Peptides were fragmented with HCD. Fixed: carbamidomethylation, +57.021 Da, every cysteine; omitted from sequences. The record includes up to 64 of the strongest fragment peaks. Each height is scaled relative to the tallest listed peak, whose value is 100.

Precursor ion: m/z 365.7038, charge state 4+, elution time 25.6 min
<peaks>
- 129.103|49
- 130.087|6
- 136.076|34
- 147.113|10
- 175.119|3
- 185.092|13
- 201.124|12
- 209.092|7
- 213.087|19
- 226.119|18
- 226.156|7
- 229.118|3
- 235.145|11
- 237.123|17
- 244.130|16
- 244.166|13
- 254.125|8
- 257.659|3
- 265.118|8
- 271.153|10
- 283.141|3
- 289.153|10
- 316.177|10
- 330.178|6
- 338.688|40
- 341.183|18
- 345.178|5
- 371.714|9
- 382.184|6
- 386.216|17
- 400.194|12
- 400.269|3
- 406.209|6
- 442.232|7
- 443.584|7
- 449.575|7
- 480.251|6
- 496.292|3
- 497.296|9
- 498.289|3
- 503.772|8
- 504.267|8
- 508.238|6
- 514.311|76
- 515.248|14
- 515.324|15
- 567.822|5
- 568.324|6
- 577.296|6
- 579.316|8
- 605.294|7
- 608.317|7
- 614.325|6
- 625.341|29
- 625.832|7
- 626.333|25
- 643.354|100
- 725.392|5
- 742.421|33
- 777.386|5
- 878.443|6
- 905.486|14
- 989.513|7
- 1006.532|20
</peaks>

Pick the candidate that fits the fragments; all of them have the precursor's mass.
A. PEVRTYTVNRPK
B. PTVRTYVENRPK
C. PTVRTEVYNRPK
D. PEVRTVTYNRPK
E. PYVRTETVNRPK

Answer: B
Matches among the b and y ions: 6 for A, 11 for B, 8 for C, 6 for D and 5 for E.

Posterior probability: 90%
Explained peaks: y_1 = 147.113, y_2 = 244.166, y_3 = 400.269, y_4 = 514.311, y_4++ = 257.659, y_5 = 643.354, y_6 = 742.421, y_6++ = 371.714, y_7 = 905.486, y_8 = 1006.532, y_8++ = 503.772, y_1-H2O = 129.103, y_1-NH3 = 130.087, y_2-H2O = 226.156, y_5-H2O = 625.341, y_5-NH3 = 626.333, y_6-NH3 = 725.392, y_8-NH3 = 989.513, internal TV = 201.124, internal VE = 229.118, internal TY-CO = 237.123, internal TY = 265.118, internal NR = 271.153, internal ENR-H2O = 382.184, internal ENR = 400.194, Y immonium = 136.076